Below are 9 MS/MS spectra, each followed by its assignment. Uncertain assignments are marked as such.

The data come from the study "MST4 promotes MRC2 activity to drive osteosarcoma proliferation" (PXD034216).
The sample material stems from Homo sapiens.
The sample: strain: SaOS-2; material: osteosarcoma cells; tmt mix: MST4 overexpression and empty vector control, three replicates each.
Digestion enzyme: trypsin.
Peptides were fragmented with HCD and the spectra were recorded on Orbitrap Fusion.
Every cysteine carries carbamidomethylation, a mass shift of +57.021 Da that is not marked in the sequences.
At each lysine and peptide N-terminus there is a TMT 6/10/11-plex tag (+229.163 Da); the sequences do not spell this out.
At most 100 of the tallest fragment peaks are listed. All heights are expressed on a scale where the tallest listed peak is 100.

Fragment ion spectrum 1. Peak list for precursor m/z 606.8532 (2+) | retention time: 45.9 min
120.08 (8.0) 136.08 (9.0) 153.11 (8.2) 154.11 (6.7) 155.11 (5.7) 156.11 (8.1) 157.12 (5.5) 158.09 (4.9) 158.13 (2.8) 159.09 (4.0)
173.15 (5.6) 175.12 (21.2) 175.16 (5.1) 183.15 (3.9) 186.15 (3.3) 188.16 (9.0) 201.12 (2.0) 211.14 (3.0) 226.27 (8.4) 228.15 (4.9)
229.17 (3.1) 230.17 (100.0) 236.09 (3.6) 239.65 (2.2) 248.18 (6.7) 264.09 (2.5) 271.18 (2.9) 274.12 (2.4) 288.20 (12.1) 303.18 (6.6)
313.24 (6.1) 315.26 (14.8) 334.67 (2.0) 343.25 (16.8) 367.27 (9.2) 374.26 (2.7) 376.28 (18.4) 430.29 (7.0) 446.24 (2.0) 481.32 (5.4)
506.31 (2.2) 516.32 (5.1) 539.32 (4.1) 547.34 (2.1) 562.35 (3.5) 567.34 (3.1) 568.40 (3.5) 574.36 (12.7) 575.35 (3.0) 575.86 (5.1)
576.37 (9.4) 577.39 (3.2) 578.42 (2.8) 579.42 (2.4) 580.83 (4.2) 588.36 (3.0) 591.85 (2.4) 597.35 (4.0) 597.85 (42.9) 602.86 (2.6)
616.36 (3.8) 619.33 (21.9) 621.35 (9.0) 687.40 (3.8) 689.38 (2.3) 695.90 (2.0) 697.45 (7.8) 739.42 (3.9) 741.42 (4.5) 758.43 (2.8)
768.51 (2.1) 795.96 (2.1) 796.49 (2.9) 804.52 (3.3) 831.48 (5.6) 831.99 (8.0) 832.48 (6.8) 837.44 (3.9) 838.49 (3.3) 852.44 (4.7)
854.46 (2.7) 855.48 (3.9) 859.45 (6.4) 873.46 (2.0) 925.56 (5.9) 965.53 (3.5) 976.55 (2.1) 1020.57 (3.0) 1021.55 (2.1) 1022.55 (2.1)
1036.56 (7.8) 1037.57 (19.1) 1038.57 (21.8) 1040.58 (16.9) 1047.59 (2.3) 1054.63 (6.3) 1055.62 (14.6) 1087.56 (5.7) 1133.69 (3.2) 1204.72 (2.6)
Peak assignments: no assignments
Match: unassigned

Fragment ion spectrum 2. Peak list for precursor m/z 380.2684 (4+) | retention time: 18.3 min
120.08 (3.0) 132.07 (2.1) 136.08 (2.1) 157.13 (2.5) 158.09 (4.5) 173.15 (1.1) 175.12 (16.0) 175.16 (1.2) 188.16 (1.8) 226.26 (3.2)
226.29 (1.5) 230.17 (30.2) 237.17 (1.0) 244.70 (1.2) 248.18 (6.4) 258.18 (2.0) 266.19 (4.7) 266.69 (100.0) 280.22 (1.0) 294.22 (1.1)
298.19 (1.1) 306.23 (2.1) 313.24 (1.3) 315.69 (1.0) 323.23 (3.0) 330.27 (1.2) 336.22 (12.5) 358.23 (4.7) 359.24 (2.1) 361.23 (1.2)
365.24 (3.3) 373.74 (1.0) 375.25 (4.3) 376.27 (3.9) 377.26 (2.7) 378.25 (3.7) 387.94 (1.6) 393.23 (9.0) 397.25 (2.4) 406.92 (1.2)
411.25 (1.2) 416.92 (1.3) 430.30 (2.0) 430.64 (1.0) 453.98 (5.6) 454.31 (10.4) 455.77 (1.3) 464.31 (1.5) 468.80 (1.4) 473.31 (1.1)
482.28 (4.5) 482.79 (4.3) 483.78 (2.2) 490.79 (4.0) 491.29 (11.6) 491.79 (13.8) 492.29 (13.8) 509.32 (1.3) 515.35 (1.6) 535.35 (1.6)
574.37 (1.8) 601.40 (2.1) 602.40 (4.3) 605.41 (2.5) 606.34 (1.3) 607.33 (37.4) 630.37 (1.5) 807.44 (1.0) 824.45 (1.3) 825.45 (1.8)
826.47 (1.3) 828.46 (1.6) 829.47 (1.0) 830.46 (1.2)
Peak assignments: no assignments
Match: not identified

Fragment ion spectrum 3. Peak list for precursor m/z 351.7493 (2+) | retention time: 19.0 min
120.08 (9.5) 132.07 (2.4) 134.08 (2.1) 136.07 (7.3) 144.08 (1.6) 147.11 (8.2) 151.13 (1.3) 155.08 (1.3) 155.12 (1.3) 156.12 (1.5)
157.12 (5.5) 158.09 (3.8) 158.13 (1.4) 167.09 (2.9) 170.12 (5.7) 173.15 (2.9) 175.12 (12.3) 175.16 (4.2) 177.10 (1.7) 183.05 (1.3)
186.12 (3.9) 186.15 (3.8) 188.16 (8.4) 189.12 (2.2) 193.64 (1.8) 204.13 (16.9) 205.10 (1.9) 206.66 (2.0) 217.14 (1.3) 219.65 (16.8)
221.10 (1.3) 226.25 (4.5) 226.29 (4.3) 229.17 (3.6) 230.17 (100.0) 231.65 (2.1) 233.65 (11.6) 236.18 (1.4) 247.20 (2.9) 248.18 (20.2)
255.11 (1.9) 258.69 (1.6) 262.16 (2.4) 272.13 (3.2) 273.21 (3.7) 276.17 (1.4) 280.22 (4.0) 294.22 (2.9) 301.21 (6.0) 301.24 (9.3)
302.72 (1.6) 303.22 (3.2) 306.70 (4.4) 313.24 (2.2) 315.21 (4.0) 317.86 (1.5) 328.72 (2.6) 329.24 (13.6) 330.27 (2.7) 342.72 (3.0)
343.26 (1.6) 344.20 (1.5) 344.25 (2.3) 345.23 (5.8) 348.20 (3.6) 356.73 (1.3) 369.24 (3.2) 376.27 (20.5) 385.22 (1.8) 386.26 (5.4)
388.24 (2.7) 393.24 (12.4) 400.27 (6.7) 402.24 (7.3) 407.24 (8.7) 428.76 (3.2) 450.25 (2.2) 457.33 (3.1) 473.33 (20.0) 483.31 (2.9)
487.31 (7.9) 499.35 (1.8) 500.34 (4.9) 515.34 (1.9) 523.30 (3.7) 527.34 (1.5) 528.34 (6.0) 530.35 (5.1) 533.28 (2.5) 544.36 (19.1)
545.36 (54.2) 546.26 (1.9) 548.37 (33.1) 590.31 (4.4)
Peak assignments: no assignments
Match: unidentified

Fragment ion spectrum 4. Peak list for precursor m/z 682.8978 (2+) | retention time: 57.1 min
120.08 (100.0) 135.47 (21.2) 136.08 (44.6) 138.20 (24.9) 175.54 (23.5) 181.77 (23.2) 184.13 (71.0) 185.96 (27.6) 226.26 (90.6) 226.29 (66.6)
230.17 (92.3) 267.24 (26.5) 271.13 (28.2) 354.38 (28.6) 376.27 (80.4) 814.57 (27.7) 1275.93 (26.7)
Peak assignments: no assignments
Match: unknown

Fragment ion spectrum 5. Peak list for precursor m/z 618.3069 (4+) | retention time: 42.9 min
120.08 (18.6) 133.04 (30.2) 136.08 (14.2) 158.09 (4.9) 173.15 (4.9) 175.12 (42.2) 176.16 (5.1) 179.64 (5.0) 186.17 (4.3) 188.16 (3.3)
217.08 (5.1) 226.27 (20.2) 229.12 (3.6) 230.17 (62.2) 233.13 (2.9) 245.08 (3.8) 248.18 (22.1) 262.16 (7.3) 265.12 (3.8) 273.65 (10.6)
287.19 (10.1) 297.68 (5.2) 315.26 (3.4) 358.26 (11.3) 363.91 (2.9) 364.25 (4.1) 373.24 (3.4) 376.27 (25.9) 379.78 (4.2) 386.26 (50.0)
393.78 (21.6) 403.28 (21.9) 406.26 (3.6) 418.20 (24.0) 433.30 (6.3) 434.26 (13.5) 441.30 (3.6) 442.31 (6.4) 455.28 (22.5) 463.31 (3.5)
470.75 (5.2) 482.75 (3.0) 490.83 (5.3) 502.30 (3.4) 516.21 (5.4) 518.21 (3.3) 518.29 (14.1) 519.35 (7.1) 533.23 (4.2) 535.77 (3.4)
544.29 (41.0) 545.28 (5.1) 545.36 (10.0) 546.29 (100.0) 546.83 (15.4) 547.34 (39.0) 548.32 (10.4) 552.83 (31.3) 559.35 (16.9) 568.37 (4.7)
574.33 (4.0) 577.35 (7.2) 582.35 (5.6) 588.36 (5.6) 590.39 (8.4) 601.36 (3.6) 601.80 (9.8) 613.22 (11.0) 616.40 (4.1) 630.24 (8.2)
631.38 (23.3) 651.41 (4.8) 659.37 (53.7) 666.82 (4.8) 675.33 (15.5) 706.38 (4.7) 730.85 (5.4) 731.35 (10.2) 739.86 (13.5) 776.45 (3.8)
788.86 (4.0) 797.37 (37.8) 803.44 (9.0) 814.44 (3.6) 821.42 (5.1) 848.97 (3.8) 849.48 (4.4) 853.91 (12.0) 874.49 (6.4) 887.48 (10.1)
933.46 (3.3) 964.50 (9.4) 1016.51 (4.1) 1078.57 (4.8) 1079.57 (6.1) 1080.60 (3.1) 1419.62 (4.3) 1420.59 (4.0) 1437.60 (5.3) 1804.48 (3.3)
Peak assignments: no assignments
Match: none found

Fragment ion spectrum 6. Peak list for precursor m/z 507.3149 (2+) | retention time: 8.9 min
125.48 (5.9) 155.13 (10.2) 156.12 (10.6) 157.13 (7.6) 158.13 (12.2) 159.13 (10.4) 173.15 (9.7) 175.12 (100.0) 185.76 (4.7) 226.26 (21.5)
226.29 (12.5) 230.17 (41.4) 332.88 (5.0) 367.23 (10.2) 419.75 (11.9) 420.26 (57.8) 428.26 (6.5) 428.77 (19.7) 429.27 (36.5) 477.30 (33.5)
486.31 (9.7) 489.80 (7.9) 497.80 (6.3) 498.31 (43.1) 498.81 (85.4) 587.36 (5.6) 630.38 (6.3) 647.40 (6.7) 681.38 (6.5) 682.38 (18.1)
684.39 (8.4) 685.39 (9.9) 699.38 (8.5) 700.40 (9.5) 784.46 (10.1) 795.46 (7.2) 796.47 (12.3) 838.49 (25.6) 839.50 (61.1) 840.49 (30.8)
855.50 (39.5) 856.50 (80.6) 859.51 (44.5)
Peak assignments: no assignments
Match: unassigned

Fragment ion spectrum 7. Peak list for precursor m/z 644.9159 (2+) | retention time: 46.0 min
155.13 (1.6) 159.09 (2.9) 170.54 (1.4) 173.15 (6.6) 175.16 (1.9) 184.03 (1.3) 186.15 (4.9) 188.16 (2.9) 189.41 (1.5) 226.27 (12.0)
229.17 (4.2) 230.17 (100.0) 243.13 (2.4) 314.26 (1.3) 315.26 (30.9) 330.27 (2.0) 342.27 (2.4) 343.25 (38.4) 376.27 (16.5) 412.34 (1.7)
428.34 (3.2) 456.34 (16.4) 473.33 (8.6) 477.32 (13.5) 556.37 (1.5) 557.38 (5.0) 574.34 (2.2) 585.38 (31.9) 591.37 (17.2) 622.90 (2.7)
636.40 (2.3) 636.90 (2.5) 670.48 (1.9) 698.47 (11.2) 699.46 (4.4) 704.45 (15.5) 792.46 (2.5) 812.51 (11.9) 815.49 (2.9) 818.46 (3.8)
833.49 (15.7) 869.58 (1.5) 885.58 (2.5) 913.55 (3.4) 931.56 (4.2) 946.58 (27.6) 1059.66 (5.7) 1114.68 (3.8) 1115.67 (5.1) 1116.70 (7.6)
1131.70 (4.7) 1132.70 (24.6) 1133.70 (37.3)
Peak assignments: whole tag at 230.17, b1+ at 343.25, b3+ at 585.38, a1+ at 315.26, y6+ at 946.58, y3+ at 591.37, y1+ at 376.27, b2+ at 456.34, y5+ at 833.49, y4+ at 704.45, b4+ at 698.47, a3+ at 557.38, b6+ at 913.55, a2+ at 428.34, y5-H2O+ at 815.49, parent-NH3++ isotope at 636.90, internal IE at 243.13, parent-NH3++ at 636.40, y3-NH3+ at 574.34
Match: IIELQSK [70%]

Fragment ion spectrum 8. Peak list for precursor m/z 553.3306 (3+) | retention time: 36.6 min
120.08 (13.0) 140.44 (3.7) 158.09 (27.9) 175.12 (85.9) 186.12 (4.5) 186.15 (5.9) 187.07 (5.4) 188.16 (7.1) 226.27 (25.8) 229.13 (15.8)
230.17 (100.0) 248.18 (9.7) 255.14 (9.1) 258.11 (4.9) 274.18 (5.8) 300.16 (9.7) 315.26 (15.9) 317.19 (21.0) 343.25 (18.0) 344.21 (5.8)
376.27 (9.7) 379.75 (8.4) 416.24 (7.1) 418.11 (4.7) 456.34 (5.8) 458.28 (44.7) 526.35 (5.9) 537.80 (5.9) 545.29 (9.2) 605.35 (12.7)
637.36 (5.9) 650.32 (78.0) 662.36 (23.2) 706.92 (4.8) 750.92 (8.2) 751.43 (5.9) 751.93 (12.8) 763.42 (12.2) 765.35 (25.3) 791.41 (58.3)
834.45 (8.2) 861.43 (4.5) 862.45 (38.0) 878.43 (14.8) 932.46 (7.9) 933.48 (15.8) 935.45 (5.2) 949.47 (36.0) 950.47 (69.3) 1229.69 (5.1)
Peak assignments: no assignments
Match: no confident match

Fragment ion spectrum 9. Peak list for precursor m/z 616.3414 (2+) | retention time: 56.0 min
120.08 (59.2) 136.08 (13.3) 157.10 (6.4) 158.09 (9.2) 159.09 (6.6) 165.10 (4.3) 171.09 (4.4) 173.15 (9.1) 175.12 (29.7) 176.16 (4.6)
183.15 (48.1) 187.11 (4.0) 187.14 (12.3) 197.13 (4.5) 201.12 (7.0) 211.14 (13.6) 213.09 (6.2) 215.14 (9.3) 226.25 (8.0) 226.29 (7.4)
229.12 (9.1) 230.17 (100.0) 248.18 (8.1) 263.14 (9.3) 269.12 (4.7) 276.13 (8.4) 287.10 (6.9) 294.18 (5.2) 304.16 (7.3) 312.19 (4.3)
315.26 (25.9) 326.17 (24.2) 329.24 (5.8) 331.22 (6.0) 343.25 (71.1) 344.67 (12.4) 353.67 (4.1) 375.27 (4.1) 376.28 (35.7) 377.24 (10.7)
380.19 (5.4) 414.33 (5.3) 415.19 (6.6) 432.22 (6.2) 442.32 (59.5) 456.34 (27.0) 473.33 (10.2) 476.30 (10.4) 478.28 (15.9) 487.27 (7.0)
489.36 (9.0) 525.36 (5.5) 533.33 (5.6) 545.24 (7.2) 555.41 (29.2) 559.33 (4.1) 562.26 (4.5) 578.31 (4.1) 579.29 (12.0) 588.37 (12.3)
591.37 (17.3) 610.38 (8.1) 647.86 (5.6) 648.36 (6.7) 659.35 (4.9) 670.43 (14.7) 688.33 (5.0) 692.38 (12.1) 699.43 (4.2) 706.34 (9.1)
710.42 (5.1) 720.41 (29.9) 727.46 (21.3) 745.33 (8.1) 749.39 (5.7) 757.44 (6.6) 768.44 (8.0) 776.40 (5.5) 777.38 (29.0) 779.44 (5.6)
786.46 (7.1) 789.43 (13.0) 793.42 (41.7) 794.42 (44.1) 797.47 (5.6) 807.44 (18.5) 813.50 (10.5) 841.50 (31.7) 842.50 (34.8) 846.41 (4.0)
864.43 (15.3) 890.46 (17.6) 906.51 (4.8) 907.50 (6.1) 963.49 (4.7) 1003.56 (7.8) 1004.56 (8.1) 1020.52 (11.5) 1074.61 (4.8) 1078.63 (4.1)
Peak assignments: no assignments
Match: none found